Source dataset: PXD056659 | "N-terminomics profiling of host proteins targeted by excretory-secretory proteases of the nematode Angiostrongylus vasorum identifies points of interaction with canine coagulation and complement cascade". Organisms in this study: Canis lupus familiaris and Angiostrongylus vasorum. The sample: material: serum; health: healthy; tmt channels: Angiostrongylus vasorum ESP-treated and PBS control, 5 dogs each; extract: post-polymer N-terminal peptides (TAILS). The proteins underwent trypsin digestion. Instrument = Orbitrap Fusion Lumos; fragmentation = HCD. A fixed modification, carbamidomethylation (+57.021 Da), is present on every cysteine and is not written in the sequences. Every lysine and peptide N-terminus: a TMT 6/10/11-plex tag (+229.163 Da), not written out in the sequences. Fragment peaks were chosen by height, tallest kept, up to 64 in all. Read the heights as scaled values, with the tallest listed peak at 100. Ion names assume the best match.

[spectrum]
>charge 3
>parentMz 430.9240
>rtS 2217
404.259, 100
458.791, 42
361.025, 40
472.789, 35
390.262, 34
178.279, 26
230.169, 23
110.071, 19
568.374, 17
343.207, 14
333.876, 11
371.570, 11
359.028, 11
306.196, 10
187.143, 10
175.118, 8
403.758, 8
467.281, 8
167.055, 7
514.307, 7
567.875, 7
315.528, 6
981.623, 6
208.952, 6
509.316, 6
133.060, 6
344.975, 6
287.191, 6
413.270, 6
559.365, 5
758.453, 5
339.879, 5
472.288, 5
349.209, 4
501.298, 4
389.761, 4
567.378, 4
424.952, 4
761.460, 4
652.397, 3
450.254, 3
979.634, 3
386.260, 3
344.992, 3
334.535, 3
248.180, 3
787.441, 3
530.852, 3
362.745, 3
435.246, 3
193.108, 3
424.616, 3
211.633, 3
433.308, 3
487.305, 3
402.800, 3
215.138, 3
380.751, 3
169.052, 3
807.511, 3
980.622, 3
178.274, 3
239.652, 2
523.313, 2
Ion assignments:
133.060: y1+ +N
287.191: b1+ +G
450.254: b2+ +Y
807.511: b3+ +K
404.259: b3++
472.789: b4++ +H
523.313: b5++ +T
514.307: b5-H2O++
110.071: imm(H)
230.169: intact tag
Assignment: GYKHTLN, probability 0.95
Mods: only the fixed ones
Molecular formula: C53[13C]8H97N13[15N]2O15
Monoisotopic mass: 1289.7498 Da
Share of listed intensity explained: 33%
Bonds covered: 6 of 6
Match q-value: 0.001
Neutral mass: 1289.750 Da